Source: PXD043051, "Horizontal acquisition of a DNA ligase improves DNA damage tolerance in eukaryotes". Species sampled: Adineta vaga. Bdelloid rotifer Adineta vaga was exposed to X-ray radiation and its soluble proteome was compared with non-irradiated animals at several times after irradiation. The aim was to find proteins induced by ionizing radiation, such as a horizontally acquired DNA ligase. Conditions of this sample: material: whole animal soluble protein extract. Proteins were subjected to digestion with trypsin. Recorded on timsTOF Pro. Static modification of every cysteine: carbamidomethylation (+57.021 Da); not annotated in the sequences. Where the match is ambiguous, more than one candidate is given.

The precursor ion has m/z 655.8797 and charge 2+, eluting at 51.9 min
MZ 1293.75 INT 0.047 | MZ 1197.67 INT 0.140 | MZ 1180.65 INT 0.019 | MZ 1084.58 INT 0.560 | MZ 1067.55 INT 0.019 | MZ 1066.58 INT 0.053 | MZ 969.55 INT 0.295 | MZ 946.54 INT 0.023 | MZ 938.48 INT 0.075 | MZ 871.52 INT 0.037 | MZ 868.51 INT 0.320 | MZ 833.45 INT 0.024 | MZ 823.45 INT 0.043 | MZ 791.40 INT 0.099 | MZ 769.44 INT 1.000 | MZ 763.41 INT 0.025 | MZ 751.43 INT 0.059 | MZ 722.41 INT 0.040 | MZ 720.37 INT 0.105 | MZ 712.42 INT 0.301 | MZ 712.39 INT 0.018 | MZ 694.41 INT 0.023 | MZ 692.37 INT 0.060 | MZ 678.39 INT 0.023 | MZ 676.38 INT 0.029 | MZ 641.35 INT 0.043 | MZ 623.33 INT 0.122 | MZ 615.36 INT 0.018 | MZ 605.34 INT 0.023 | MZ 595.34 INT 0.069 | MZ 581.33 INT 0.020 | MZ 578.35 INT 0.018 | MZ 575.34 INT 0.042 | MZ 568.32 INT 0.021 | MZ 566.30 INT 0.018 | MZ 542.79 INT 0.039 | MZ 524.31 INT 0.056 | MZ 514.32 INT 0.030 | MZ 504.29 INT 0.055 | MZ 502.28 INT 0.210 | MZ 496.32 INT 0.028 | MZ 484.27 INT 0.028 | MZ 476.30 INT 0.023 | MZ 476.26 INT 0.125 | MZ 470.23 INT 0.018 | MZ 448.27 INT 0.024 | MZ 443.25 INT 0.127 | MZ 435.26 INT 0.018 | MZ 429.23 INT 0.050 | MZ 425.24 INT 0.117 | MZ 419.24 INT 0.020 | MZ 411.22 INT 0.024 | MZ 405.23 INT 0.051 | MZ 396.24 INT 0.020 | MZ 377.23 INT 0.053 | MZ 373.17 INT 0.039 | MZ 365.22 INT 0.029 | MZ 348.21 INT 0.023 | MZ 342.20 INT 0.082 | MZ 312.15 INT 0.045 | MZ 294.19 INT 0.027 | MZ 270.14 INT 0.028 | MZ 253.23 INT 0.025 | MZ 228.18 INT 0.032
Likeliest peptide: LLDTVGPIHAFK (95%)
PTMs: none | Formula: C62H99N15O16 | Precursor mass error: +4.1 ppm | Intensity explained: 68% | Cleavages seen: 10 of 11 | Observed mass: 1309.745 Da
Peak assignments: 294.19 -> y2, 365.22 -> y3, 502.28 -> y4, 615.36 -> y5, 712.42 -> y6, 769.44 -> y7, 868.51 -> y8, 969.55 -> y9, 1084.58 -> y10, 542.79 -> y10^2, 1197.67 -> y11, 342.20 -> b3, 443.25 -> b4, 946.54 -> b9, 484.27 -> y4-18, 1066.58 -> y10-18, 1067.55 -> y10-17, 425.24 -> b4-18, 524.31 -> b5-18, 581.33 -> b6-18, 678.39 -> b7-18, 348.21 -> internal PIH, 373.17 -> internal DTVG, 419.24 -> internal PIHA